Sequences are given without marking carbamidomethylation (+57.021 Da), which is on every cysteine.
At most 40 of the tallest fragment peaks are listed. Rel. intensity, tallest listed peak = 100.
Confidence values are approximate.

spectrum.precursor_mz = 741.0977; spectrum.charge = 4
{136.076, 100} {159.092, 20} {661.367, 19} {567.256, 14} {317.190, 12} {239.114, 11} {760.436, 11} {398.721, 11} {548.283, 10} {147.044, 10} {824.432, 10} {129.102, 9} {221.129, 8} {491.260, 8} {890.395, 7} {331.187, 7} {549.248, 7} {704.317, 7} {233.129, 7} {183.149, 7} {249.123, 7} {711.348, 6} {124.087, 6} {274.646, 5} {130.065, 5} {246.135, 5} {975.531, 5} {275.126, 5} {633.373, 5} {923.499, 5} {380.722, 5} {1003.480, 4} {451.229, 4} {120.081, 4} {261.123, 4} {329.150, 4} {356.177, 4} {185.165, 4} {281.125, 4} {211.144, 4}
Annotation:
y2 +FY: 329.150
y4 +HT: 567.256
y5 +H: 704.317
y6 +W: 890.395
y7 +I: 1003.480
b2 +YP: 261.123
b8: 923.499
y4-H2O: 549.248
y4-H2O++: 275.126
b12-H2O++: 711.348
a2: 233.129
internal-PI-CO: 183.149
internal-PI: 211.144
internal-TF-CO: 221.129
internal-HT: 239.114
internal-TF: 249.123
immonium F: 120.081
immonium Y: 136.076
immonium W: 159.092
Top candidate: YPIEHGIITNWDDM(ox)EKIWHHTFY
Est. probability: 0.90
Could also be: n/a
Molecular formula: C139H189N33O38S; Calculated mass: 2960.3592 Da; Precursor mass error: +0.8 ppm; Cleavages seen: 7 of 22; Precursor neutral mass: 2960.362 Da

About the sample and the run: The sample comes from Homo sapiens. Experimental condition: clinical group: histologically normal; time: fetal; material: heart; extract: basic reversed-phase peptide fractionation; method: basic reversed-phase fractionation, LTQ Orbitrap Elite; fraction: 15. Fragmentation: HCD.